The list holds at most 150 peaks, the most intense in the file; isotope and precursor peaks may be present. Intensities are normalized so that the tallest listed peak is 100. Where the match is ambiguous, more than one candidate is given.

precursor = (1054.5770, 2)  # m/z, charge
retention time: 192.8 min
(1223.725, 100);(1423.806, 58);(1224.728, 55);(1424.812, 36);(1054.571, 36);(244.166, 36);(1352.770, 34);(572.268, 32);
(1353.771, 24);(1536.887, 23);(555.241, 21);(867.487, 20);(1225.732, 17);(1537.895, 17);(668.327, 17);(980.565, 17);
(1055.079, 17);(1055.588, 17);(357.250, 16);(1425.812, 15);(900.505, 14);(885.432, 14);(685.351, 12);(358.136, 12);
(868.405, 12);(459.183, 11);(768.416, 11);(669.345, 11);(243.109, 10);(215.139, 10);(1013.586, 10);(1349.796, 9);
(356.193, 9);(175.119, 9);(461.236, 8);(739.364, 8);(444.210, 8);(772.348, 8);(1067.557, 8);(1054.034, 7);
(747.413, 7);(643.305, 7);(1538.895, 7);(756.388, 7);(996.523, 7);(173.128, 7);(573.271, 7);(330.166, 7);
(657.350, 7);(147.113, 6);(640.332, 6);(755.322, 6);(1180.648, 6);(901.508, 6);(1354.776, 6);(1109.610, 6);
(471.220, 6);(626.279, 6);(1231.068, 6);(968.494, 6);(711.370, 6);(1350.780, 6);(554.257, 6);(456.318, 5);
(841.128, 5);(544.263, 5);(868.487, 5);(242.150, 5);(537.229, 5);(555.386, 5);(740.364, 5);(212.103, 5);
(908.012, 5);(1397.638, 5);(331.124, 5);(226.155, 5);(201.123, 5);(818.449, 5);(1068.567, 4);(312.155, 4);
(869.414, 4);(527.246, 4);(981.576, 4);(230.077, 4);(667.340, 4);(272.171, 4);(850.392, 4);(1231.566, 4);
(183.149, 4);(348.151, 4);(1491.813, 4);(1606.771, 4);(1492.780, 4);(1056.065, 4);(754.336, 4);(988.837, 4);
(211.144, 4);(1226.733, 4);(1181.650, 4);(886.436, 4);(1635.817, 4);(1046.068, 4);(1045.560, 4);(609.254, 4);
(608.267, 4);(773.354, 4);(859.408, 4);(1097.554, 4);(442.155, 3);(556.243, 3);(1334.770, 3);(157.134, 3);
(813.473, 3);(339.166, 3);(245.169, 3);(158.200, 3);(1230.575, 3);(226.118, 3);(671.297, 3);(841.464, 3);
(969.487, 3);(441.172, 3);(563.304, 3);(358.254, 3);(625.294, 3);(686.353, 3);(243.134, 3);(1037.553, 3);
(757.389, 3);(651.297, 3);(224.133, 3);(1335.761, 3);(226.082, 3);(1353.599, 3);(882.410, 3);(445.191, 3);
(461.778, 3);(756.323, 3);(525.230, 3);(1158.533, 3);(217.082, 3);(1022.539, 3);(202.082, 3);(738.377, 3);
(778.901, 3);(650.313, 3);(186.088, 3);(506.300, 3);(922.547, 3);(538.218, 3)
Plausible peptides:
- ITDNQLAEPLISEEVVLPK, confident, 99%
Elemental formula: C94H158N22O32
Monoisotopic mass: 2107.1413 Da
Matched intensity: 63%
Bond coverage: 15 of 18
Protein match: Protein lap4 (scrib, Q7KRY7)
Residues: 1226-1244
Protein's organism: Drosophila melanogaster
Neutral mass: 2107.139 Da
Peak annotations: 147.113 is y1+ +K; 244.166 is y2+ +P; 357.250 is y3+ +L; 456.318 is y4+ +V; 555.386 is y5+ +V; 813.473 is y7+ +EE; 900.505 is y8+ +S; 1013.586 is y9+ +I; 1223.725 is y11+ +PL; 1352.770 is y12+ +E; 1423.806 is y13+ +A; 1536.887 is y14+ +L; 215.139 is b2+ +IT; 330.166 is b3+ +D; 444.210 is b4+ +N; 572.268 is b5+ +Q; 685.351 is b6+ +L; 756.388 is b7+ +A; 885.432 is b8+ +E; 226.155 is y2-H2O+; 312.155 is b3-H2O+; 554.257 is b5-H2O+; 555.241 is b5-NH3+; 667.340 is b6-H2O+; 668.327 is b6-NH3+; 738.377 is b7-H2O+; 739.364 is b7-NH3+; 868.405 is b8-NH3+; 1635.817 is b15-NH3+; 173.128 is int(IS-CO); 183.149 is int(PL-CO); 201.123 is int(IS); 202.082 is int(DN-CO); 211.144 is int(PL); 217.082 is int(TD); 230.077 is int(DN); 242.150 is int(QL); 243.109 is int(NQ); 331.124 is int(TDN); 356.193 is int(NQL); 358.136 is int(DNQ); 445.191 is int(SEEV); 459.183 is int(TDNQ); 471.220 is int(DNQL); 669.345 is int(PLISEE); 245.169 is y2+ 13C; 358.254 is y3+ 13C; 556.243 is b5-NH3+ 13C; 573.271 is b5+ 13C; 686.353 is b6+ 13C; 740.364 is b7-NH3+ 13C; 757.389 is b7+ 13C; 869.414 is b8-NH3+ 13C; 886.436 is b8+ 13C; 901.508 is y8+ 13C; 1224.728 is y11+ 13C; 1225.732 is y11+ 13C2; 1226.733 is y11+ 13C3; 1353.771 is y12+ 13C; 1354.776 is y12+ 13C2; 1424.812 is y13+ 13C; 1425.812 is y13+ 13C2; 1537.895 is y14+ 13C; 1538.895 is y14+ 13C2

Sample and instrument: The sample originates from Drosophila melanogaster. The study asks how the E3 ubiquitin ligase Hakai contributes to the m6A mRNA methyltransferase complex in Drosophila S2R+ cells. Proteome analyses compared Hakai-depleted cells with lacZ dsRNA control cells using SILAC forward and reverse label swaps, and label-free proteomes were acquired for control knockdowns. Sample conditions: strain: S2R+; material: cells; genotype: control knockdown (lacZ dsRNA). Digestion: trypsin. MS2 spectra: HCD, acquired on Q Exactive Plus.